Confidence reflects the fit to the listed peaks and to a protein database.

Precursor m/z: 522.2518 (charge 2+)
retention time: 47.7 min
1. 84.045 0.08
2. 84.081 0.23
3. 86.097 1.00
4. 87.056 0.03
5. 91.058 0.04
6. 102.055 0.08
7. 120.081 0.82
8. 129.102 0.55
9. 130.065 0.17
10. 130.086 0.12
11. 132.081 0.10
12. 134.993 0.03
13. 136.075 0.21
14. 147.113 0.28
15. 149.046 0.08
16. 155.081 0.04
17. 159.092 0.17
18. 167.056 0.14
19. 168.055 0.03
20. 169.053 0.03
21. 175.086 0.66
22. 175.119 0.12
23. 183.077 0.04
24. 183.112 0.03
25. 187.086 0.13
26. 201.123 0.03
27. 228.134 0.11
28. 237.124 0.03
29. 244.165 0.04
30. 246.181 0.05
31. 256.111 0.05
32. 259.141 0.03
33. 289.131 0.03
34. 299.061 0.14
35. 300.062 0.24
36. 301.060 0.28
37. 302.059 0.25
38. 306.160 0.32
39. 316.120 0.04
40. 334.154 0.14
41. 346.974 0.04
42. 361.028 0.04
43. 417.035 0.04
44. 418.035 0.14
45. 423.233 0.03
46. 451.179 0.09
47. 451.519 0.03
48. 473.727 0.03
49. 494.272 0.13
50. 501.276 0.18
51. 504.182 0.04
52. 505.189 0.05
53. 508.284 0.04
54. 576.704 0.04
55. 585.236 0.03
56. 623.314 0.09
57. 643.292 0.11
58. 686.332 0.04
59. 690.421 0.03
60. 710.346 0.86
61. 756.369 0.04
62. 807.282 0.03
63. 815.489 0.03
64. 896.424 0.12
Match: FWSEAFTR - 99%
Mods: none
Calculated mass: 1042.4872 Da
Precursor error: +1.7 ppm
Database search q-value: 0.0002
Protein match: DNA primase large subunit (PRI2, P20457)
Species: Saccharomyces cerevisiae
Precursor neutral mass: 1042.489 Da
Residues the ladder does not order: F6-T7
Fragment annotation:
| m/z | ion |
|---|---|
| 84.045 | imm E-H2O |
| 102.055 | imm E |
| 120.081 | imm F |
| 159.092 | imm W |
| 175.119 | y1 |
| 259.141 | y2-NH3 |
| 306.160 | a2 |
| 334.154 | b2 |
| 423.233 | y3 |
| 494.272 | y4 |
| 623.314 | y5 |
| 710.346 | y6 |
| 896.424 | y7 |

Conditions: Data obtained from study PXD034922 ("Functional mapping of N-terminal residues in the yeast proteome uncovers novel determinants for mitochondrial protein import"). The sample under study is from Saccharomyces cerevisiae. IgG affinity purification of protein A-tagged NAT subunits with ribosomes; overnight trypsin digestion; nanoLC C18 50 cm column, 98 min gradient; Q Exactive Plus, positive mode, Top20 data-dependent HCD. Conditions of this sample: strain: BY4741; material: cells; genotype: MAK3-protein A tagged; treatment: bait Mak3p (NatC); extract: IgG affinity purification of translating ribosomes (sel-TRAP). The protein sample was treated with trypsin for digestion. For these spectra the fragmentation method was HCD.